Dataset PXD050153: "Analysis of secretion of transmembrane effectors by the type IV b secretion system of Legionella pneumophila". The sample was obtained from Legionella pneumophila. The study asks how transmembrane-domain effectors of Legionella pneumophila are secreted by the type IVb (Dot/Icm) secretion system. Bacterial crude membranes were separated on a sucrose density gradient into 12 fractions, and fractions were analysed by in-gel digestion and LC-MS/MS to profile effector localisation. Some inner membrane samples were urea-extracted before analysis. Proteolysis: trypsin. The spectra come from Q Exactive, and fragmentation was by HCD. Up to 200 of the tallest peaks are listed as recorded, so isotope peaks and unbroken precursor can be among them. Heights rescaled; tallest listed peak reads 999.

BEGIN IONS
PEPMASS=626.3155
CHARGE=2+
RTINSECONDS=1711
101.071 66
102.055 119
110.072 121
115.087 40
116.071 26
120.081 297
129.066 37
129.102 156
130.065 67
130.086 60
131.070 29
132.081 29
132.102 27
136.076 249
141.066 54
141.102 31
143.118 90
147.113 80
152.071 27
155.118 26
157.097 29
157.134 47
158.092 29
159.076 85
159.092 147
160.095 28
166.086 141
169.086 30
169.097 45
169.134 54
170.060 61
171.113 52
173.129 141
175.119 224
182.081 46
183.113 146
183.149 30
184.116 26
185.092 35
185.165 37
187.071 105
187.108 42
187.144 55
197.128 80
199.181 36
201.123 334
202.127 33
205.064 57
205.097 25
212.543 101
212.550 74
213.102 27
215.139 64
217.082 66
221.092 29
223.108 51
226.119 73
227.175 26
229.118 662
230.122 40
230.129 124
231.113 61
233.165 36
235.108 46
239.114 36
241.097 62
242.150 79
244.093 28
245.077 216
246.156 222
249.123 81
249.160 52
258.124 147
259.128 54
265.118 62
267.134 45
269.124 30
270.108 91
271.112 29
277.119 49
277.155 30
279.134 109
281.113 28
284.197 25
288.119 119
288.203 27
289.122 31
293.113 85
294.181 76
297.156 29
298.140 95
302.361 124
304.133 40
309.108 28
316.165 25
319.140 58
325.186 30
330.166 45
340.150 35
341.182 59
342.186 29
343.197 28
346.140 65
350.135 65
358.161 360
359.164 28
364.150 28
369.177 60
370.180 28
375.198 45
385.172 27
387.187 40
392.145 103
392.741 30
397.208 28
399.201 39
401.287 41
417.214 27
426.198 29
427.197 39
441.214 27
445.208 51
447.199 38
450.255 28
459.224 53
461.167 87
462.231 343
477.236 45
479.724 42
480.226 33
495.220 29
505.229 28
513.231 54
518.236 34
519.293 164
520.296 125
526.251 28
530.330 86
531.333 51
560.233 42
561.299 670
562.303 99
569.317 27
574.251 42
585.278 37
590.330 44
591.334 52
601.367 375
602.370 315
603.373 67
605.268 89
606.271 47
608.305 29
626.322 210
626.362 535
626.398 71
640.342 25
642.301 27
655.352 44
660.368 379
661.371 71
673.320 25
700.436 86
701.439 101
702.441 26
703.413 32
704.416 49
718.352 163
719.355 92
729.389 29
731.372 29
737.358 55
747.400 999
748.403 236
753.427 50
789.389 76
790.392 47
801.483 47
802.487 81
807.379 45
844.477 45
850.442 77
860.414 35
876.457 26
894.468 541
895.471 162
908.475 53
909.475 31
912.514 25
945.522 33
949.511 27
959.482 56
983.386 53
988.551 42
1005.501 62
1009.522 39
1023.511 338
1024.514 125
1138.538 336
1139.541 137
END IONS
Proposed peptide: IDQ[Deamidated]FSVVSEAR
Estimated confidence: confident, 99%
Alternatives: nothing close
Modified residues: deamidation on Q3; Chemical formula: C54H86N14O20; Mass error: +1.7 ppm; Intensity explained: 46%; Bond coverage: 10 of 10; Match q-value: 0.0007; Taxon: Legionella pneumophila; Neutral mass: 1250.616 Da; Order not shown by the fragments: none
Annotation: immonium E = 102.055, immonium F = 120.081, y1-NH3 = 158.092, int(SV-H2O) = 169.097, y1 = 175.119, int(SV) = 187.108, a2 = 201.123, a2 isotope = 202.127, int(SE) = 217.082, b2 = 229.118, b2 isotope = 230.122, int(FS) = 235.108, int(DQ[Deamidated]) = 245.077, y2 = 246.156, int(Q[Deamidated]F-CO) = 249.123, int(SEA-H2O) = 270.108, int(SEA-H2O) isotope = 271.112, int(Q[Deamidated]F) = 277.119, int(SEA) = 288.119, int(SEA) isotope = 289.122, a3 = 330.166, b3-H2O = 340.150, int(Q[Deamidated]FS-H2O) = 346.140, b3 = 358.161, b3 isotope = 359.164, int(Q[Deamidated]FS) = 364.150, y3 = 375.198, int(VSEA) = 387.187, int(DQ[Deamidated]F) = 392.145, y4-NH3 = 445.208, y4 = 462.231, a4 = 477.236, b4 = 505.229, y5 = 561.299, y5 isotope = 562.303, b5-H2O = 574.251, y6 = 660.368, y6 isotope = 661.371, b6-H2O = 673.320, y7-H2O = 729.389, y7 = 747.400, y7 isotope = 748.403, y8-H2O = 876.457, y8 = 894.468, y8 isotope = 895.471, y9-H2O = 1005.501, y9 = 1023.511, y9 isotope = 1024.514, y10 = 1138.538, y10 isotope = 1139.541